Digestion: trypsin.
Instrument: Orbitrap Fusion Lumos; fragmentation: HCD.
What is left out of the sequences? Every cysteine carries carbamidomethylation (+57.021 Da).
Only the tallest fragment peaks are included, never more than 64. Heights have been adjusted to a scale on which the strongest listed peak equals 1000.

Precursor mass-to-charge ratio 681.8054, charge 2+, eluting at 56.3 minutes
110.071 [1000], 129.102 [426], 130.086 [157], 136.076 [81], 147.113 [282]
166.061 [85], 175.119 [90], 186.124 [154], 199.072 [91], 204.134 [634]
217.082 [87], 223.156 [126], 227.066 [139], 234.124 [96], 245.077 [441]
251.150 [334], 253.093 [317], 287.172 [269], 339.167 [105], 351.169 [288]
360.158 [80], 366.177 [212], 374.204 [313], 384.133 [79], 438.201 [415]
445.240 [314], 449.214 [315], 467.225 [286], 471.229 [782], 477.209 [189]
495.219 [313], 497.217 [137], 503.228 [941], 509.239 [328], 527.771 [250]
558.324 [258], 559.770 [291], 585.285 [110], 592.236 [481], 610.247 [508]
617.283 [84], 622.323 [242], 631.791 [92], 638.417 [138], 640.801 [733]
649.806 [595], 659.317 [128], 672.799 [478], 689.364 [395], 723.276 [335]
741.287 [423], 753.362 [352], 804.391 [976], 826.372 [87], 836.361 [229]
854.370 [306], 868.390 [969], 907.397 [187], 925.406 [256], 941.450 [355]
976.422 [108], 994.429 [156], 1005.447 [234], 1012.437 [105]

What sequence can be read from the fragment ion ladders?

The precursor at m/z 681.8054, charge 2+, has a neutral mass of 1361.596 Da.

y series, C-terminal residue first, counted from water plus a proton (19.018):
y1 147.113: +128.095 = K
y2 204.134: +57.021 = G
y3 351.169: +147.035 = M(+15.99)
y4 438.201: +87.032 = S
y5 509.239: +71.038 = A
y6 622.323: +113.084 = L/I
y7 753.362: +131.039 = M
y8 868.390: +115.028 = D
y9 1005.447: +137.057 = H
Delta mass, final y ion to intact peptide (MH+): 357.16 = a gap that this step does not resolve

b series, N-terminal residue first, counted from a proton (1.007):
b2 245.077: +244.070 = a gap (could be D + E, or M(+15.99) + P, in either order)
b4 495.219: +250.142 = a gap (could be H + L/I, in either order)
b5 610.247: +115.028 = D
b6 741.287: +131.040 = M
b7 854.370: +113.083 = L/I
b8 925.406: +71.036 = A
b9 1012.437: +87.031 = S
Subtracting water and the last b ion from MH+: 332.16 = a gap that this step does not resolve

The complement of y 1005.447 lies 113.09 from b 245.077: L/I

These steps get as far as (244.070 Da)LHDMLASM[Oxidation]GK, leaving the gaps open. Each L may be isoleucine.

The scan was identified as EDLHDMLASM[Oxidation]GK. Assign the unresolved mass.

ED weighs 244.070, for the gap of 244.070.
The whole peptide comes to 1361.596 Da, against 1361.596 measured.

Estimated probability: 0.99
Interpreted peaks:
110.07	H immonium
129.10	y1-H2O
130.09	y1-NH3
147.11	y1
186.12	y2-H2O
204.13	y2
217.08	a2
223.16	internal LH-CO
227.07	b2-H2O
245.08	b2
251.15	internal LH
253.09	internal HD
287.17	y3-CH4SO
351.17	y3
360.16	internal DML
366.18	internal DLH
374.20	y4-CH4SO
384.13	internal HDM
438.20	y4
445.24	y5-CH4SO
467.23	a4
471.23	y9-CH4SO++
477.21	b4-H2O
495.22	b4
497.22	internal LHDM
503.23	y9++
509.24	y5
527.77	y10-CH4SO++
558.32	y6-CH4SO
559.77	y10++
585.29	y11-CH4SO++
592.24	b5-H2O
610.25	b5
617.28	y11++
622.32	y6
649.81	p-CH4SO++
672.80	p-H2O++
689.36	y7-CH4SO
723.28	b6-H2O
741.29	b6
753.36	y7
804.39	y8-CH4SO
826.37	a7
836.36	b7-H2O
854.37	b7
868.39	y8
907.40	b8-H2O
925.41	b8
941.45	y9-CH4SO
994.43	b9-H2O
1005.45	y9
1012.44	b9